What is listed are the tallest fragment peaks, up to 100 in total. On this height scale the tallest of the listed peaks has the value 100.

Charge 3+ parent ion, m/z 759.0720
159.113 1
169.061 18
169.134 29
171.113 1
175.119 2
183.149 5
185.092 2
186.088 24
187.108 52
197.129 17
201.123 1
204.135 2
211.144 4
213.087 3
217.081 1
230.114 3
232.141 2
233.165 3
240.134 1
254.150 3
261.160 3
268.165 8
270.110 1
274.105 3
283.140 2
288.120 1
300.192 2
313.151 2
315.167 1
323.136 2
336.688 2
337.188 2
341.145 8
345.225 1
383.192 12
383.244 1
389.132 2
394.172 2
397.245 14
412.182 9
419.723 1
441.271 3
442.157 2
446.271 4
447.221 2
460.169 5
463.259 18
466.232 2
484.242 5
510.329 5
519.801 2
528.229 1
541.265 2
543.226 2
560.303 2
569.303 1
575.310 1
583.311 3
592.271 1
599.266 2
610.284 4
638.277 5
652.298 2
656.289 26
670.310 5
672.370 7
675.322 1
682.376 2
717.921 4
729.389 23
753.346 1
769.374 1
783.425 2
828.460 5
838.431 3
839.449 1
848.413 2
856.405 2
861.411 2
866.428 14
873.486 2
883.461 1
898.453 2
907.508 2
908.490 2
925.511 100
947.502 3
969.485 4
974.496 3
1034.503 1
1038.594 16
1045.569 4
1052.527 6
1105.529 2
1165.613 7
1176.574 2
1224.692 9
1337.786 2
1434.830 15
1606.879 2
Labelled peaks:
ion	m/z
y1 +R	175.119
y2 +G	232.141
y3 +L	345.225
y4 +T	446.271
y5 +E	575.310
y6 +P	672.370
y6²⁺	336.688
y7 +G	729.389
y8 +V	828.460
y9 +P	925.511
y9²⁺	463.259
y10 +I	1038.594
y10²⁺	519.801
y11 +K(cm)	1224.692
y12 +I	1337.786
y13 +P	1434.830
y13²⁺	717.921
y15 +GD	1606.879
y18²⁺ +ADT	947.502
y20²⁺ +PV	1045.569
b2 +GQ	186.088
b3 +P	283.140
y9-H2O	907.508
y9-NH3	908.490
b2-NH3	169.061
b7-NH3	652.298
internal PV-CO	169.134
internal VA	171.113
internal PI-CO	183.149
internal DP-CO	185.092
internal PV	197.129
internal PI	211.144
internal DP	213.087
internal DT	217.081
internal PVG	254.150
internal PVA	268.165
internal GDP	270.110
internal DTG	274.105
internal ADT	288.120
internal IK(cm)	300.192
internal PVAD	383.192
internal DTGD	389.132
internal PIK(cm)	397.245
internal PVADT	484.242
internal PIK(cm)I	510.329
internal PVADTG	541.265
Peptide call: GQPVADTGDPIK(cm)IPVGPETLGR (0.75)
Measured neutral mass: 2274.194 Da

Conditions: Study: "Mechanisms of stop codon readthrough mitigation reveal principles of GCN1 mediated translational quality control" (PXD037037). The study covers Caenorhabditis elegans and Homo sapiens. Enzyme used for proteolysis: trypsin. The instrument in this experiment was Q Exactive HF; ions were fragmented by HCD.